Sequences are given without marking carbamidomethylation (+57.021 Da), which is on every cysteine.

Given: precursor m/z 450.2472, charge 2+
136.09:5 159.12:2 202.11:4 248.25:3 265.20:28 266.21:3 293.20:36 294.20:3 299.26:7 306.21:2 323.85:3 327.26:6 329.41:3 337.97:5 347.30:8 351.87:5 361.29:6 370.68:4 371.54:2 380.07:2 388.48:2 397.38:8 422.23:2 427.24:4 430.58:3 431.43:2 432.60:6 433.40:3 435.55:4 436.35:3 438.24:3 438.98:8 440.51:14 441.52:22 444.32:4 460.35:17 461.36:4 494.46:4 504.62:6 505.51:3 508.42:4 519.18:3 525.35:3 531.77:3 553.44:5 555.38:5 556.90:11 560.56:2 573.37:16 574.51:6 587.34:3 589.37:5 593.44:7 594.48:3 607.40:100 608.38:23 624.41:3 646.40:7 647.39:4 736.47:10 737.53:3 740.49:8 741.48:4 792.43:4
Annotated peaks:
* 248.25 = y2 +TK
* 347.30 = y3 +V
* 460.35 = y4 +L
* 607.40 = y5 +F
* 736.47 = y6 +E
* 293.20 = b2 +YE
* 553.44 = b4 +FL
* 422.23 = b3-H2O
* 265.20 = a2
* 525.35 = a4
* 624.41 = a5
* 441.52 = precursor-H2O^2
* 461.36 = y4+i
* 608.38 = y5+i
* 737.53 = y6+i
Possible identities:
1. YEFLVTK (99%)
Chemical formula: C44H66N8O12; Calculated mass: 898.4800 Da; Precursor error: -0.2 ppm; Matched intensity: 53%; Cleavages seen: 5 of 6; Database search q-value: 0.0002; Taxon: Magallana gigas; Neutral mass: 898.480 Da; Stretches of unproven order: T6-K7

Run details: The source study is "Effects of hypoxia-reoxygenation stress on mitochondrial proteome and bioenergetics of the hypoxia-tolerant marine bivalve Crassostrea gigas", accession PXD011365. The sample derives from Magallana gigas. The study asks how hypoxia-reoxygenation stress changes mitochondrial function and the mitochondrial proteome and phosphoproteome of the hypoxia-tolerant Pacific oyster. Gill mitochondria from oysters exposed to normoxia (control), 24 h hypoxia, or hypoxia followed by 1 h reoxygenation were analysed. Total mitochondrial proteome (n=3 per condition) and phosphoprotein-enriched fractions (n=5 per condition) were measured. Recorded for this sample: material: gill mitochondria; extract: phosphoprotein-enriched mitochondrial proteins. The sample was digested using trypsin. MS2 fragmentation method: CID. Expect fragment mass errors of up to 0.5 m/z.